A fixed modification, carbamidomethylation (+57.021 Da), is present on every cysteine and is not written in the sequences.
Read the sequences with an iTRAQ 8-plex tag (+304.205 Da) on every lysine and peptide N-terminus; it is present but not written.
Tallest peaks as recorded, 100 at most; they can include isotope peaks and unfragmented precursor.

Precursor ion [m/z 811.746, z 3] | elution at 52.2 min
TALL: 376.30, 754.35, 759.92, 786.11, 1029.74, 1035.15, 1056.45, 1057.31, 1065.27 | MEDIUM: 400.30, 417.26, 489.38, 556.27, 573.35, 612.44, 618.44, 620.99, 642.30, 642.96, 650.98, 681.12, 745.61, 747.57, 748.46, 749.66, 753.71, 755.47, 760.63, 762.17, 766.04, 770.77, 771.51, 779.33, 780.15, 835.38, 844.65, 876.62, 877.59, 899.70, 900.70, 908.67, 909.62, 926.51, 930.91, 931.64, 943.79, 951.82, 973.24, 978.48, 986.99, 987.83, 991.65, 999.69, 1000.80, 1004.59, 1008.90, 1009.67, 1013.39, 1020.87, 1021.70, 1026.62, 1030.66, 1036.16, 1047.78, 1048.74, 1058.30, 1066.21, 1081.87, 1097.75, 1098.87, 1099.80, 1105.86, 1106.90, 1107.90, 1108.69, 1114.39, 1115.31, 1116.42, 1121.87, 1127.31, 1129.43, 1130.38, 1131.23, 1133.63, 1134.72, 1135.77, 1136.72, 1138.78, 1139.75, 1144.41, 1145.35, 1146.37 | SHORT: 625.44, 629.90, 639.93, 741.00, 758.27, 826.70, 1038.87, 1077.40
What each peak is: 417.26 y3, 573.35 y4, 650.98 y10++, 779.33 y12++, 908.67 y14++, 973.24 y15++, 1029.74 y16++, 376.30 b1, 489.38 b2, 618.44 b3, 747.57 b4, 1004.59 b6, 1133.63 b7, 745.61 b10++, 1130.38 b16++, 400.30 y3-NH3, 926.51 y7-H2O, 748.46 b4 iso1, 1134.72 b7 iso1
Interpretation: ALEEEQEAREELERQNR (confident)
Modifications: only the fixed ones | Source protein: Myosin heavy chain 14 (Myh14, A0A8I6A9A3) | Location: 1553-1569 | Observed mass: 2432.216 Da | Residues the ladder does not order: A8-E10, E11-E13, Q15-N16

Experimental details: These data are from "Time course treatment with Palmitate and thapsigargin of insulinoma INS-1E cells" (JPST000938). Sample origin: Rattus rattus. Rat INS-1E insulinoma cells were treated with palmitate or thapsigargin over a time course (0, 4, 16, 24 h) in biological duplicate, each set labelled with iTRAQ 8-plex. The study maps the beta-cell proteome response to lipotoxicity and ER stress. The sample: material: INS-1E insulinoma cells; strain: INS-1E. Cleavage enzyme: trypsin. MS/MS on LTQ Orbitrap Velos, fragmentation by CID. Low-resolution MS/MS; allow 0.5 m/z on fragment masses.